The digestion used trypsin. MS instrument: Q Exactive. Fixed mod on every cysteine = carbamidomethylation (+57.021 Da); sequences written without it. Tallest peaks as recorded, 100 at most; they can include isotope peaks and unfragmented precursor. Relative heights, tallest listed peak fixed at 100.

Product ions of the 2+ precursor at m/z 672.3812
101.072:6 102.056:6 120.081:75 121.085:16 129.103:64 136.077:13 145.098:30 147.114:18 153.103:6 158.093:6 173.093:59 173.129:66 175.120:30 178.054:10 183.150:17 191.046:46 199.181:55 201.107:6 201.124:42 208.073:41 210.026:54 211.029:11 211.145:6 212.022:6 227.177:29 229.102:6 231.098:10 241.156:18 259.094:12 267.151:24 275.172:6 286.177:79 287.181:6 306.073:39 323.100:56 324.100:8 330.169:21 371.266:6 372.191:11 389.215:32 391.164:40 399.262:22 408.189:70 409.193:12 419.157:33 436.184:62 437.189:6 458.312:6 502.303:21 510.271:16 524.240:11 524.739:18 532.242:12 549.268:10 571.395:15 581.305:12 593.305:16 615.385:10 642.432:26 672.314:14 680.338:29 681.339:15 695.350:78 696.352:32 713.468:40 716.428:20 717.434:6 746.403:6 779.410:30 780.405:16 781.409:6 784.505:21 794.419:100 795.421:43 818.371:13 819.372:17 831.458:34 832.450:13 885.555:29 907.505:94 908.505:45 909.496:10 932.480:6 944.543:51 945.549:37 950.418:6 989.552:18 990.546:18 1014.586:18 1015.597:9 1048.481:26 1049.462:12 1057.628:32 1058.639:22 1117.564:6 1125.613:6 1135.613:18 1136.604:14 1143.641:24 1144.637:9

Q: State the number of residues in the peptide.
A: 13 residues.

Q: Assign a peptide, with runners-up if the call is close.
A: {"SIEETAAAIVALR": "very high, 99%"}

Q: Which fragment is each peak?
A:
y1 +R 175.120
y4 +VAL 458.312
y5 +I 571.395
y6 +A 642.432
y7 +A 713.468
y8 +A 784.505
y9 +T 885.555
y11 +EE 1143.641
b2 +SI 201.124
b3 +E 330.169
y1-NH3 158.093
a2 173.129
Imm-E 102.056
y11 13C 1144.637
Probably co-isolated: TAIILDTILNQK, 2+, precursor 671.90. Ions: y1 147.114, b2 173.093, y2 275.172, b3 286.177, y3 389.215, b4 399.262, y4 502.303, y5 615.385, y6 716.428, y7 831.458, y8 944.543, y9 1057.628